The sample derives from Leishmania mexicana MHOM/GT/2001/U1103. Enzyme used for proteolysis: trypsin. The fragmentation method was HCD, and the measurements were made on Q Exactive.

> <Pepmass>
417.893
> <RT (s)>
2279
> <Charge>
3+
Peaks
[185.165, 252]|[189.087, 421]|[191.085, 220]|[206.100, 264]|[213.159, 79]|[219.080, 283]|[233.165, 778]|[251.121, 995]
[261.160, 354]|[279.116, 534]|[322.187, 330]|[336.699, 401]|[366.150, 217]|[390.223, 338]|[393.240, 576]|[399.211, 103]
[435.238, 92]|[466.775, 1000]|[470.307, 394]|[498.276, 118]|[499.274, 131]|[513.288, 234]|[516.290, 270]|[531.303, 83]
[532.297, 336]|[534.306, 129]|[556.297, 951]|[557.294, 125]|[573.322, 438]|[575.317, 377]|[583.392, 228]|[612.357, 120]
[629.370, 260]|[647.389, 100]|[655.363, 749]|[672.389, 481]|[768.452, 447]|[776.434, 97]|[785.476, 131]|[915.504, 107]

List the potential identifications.
TSMFLVGNARR (confidence 99%)

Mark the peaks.
y5 573.322; y6 672.389; y6²⁺ 336.699; y7 785.476; y7²⁺ 393.240; y8²⁺ 466.775; y9²⁺ 532.297; b2 189.087; y4-NH3 499.274; y5-NH3 556.297; y6-NH3 655.363; y7-NH3 768.452; int(LV-CO) 185.165; int(SM-CO) 191.085; int(LV) 213.159; int(SM) 219.080; int(FL-CO) 233.165; int(MF-CO) 251.121; int(FL) 261.160; int(MF) 279.116; int(SMF) 366.150; int(GNAR) 399.211

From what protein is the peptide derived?
Paraflagellar rod component (LMXM_36_4780, E9ATR2), residues 16 to 26.

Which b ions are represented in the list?
b2.

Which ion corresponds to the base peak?
At m/z 466.775 the ion is y8²⁺, which denotes the last 8 residues (FLVGNARR), charge 2+.